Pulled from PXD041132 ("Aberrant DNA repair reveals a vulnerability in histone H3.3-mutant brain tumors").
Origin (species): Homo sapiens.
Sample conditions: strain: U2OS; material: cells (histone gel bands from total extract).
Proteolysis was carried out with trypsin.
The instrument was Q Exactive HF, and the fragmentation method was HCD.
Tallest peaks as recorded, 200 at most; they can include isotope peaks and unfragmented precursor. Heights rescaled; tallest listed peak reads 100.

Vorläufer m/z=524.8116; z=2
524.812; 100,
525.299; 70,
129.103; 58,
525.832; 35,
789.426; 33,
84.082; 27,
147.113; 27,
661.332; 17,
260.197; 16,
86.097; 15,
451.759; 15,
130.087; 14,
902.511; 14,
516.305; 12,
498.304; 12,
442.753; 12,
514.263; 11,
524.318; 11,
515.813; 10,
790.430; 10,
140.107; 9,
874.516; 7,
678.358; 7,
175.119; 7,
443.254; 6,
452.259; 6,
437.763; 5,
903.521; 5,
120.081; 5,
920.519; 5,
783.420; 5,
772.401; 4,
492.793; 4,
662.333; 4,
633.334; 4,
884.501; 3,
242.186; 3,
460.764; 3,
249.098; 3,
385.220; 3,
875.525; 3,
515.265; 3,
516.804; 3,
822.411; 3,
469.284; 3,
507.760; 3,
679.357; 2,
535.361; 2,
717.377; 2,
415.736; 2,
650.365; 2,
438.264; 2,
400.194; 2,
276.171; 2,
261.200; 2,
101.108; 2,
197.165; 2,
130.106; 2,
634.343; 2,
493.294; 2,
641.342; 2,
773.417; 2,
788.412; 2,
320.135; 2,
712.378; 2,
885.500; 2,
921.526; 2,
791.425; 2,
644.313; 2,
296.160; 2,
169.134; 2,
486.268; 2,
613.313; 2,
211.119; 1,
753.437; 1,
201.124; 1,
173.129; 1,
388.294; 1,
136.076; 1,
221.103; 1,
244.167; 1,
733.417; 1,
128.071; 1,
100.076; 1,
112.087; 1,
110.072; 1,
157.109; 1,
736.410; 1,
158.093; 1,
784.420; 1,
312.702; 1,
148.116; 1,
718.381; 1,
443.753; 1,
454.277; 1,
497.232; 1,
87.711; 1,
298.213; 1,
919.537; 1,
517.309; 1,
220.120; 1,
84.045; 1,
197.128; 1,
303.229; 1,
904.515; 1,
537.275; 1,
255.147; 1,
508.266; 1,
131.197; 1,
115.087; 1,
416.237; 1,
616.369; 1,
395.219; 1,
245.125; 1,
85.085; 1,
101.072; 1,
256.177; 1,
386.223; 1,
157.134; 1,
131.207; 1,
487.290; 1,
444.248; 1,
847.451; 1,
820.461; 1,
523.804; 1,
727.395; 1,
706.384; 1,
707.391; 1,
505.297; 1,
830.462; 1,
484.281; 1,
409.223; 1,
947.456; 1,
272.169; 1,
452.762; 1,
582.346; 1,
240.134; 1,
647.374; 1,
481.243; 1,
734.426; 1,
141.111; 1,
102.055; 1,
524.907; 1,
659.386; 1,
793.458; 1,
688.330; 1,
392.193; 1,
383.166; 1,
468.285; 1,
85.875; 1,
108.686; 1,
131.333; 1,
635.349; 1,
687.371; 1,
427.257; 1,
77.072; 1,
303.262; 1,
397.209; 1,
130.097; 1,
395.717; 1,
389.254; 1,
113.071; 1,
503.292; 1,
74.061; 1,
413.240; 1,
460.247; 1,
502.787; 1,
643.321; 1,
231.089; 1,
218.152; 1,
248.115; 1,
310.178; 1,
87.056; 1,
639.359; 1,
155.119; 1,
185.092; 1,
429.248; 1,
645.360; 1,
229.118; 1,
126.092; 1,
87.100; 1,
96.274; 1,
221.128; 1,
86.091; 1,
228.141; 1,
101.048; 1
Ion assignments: 84.045 (imm(E-H2O)), 84.082 (imm(K-NH3)), 85.085 (imm(K-NH3) isotope), 86.097 (imm(L/I)), 87.100 (imm(L/I) isotope), 101.108 (imm(K)), 102.055 (imm(E)), 112.087 (imm(R-NH3)), 120.081 (imm(F)), 129.103 (y1-H2O), 130.087 (y1-NH3), 130.106 (y1-H2O isotope), 147.113 (y1), 148.116 (y1 isotope), 201.124 (int. VE-CO), 229.118 (int. VE), 242.186 (y2-H2O), 256.177 (b2), 260.197 (y2), 261.200 (y2 isotope), 276.171 (int. FK), 385.220 (b3), 386.223 (b3 isotope), 388.294 (y3), 389.254 (int. FKL), 395.219 (b6++), 395.717 (b6++ isotope), 442.753 (b7-H2O++), 443.254 (b7-H2O++ isotope), 443.753 (b7-H2O++ 2nd isotope), 451.759 (b7++), 452.259 (b7++ isotope), 452.762 (b7++ 2nd isotope), 486.268 (a4), 497.232 (b4-NH3), 514.263 (b4), 515.265 (b4 isotope), 524.812 (prec++), 535.361 (y4), 633.334 (a5), 634.343 (a5 isotope), 635.349 (a5 2nd isotope), 643.321 (b5-H2O), 647.374 (y5-NH3), 661.332 (b5), 662.333 (b5 isotope), 772.401 (b6-NH3), 789.426 (b6), 790.430 (b6 isotope), 874.516 (a7), 875.525 (a7 isotope), 884.501 (b7-H2O), 885.500 (b7-H2O isotope), 902.511 (b7), 903.521 (b7 isotope)
Rank 1: RVEEFKLK
Reliability: 99%
Other contenders: nothing close
Modified residues: none
Calculated mass: 1047.6077 Da
Mass error: +0.9 ppm
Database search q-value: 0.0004
Observed mass: 1047.609 Da
Stretches of unproven order: R1-V2
Further peaks fit a co-eluting peptide: ARGDLGAFSR, 2+, precursor 525.28. Ions: 175.119 (y1), 400.194 (b4), 409.223 (y3), 537.275 (y5), 641.342 (b7), 650.365 (y6), 822.411 (y8)